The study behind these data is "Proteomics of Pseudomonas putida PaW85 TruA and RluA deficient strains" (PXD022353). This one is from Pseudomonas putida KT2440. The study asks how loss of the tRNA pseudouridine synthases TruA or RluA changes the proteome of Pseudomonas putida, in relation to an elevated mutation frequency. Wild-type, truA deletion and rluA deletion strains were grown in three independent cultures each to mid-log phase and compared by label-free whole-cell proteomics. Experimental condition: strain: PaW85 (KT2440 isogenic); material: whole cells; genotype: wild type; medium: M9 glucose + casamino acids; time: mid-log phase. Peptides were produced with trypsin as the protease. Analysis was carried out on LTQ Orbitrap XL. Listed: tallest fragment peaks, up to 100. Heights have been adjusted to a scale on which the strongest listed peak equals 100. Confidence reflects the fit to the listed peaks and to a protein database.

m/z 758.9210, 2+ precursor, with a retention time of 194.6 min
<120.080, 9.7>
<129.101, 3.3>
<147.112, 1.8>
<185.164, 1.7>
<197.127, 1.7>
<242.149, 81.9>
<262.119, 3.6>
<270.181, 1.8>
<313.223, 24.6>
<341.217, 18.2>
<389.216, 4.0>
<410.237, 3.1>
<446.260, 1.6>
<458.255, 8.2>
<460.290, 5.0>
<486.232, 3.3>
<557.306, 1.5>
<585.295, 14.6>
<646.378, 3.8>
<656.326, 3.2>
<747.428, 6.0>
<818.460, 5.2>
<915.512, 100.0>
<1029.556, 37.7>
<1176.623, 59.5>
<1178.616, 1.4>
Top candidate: AGLVFNPATSLDALK
Probability: 0.99
Calculated monoisotopic mass: 1515.8297 Da; Mass error: -1.5 ppm; Explained intensity: 94%; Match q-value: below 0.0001; Protein match: Ribulose-phosphate 3-epimerase (rpe, Q88QS3)
Marked peaks: 120.08 immonium F | 129.10 y1-H2O | 147.11 y1 | 242.15 b3 | 262.12 internal FN | 270.18 internal GLV | 313.22 y3-H2O | 341.22 b4 | 446.26 y4 | 458.26 y9 2+ | 585.30 b6-NH3 | 646.38 y6 | 747.43 y7 | 818.46 y8 | 915.51 y9 | 1029.56 y10 | 1176.62 y11